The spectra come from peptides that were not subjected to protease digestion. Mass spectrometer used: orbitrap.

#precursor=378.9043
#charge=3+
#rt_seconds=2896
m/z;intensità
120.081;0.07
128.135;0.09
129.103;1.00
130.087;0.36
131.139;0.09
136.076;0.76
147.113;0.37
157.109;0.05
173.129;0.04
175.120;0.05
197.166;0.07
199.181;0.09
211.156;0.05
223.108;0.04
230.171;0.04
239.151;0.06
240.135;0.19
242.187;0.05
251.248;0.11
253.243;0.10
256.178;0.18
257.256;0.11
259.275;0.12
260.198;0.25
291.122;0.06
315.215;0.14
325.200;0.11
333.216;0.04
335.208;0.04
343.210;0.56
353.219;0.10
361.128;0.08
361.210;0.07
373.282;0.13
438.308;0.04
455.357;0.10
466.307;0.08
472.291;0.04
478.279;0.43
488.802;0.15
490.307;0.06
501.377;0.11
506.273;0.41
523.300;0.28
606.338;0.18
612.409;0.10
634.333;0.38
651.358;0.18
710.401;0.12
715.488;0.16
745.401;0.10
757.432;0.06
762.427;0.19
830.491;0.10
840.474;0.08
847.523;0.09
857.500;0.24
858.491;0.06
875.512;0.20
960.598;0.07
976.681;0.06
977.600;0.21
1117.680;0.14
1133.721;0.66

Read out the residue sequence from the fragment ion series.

From precursor m/z 378.9043 and charge 3+, the neutral mass comes to 1133.691 Da.

y ions, from the C-terminus, starting at water plus a proton (19.018):
y1 147.113: +128.095 = K
y2 260.198: +113.085 = L/I
y3 373.282: +113.084 = L/I
y4 501.377: +128.095 = K
Final y -> MH+: 633.32 = a gap, left open

Take a proton (1.007) as the start and read the b series from the N-terminus:
b2 256.178: +255.171 = possibly R + V
b3 343.210: +87.032 = S
b4 506.273: +163.063 = Y
b5 634.333: +128.060 = Q
b6 762.427: +128.094 = K
b7 875.512: +113.085 = L/I
Delta (MH+ - H2O - last b): 241.18 = possibly K + L/I

Partial sequence: <255.171>SYQKLLK. L = Leu or Ile.

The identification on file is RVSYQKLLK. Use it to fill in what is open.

RV weighs 255.170, for the gap of 255.171.
The peptide's calculated mass is 1133.692 Da.

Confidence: 99%
Annotated peaks:
y1-H2O 129.103
y1-NH3 130.087
imm. Y 136.076
y1 147.113
b2-NH3 239.151
y2-H2O 242.187
b2 256.178
y2 260.198
b3-H2O 325.200
b3 343.210
y3 373.282
a4 478.279
y4 501.377
b4 506.273
a5 606.338
y5-NH3 612.409
b5 634.333
b6-NH3 745.401
b6 762.427
a7 847.523
b7-H2O 857.500
b7-NH3 858.491
b7 875.512
y8-H2O 960.598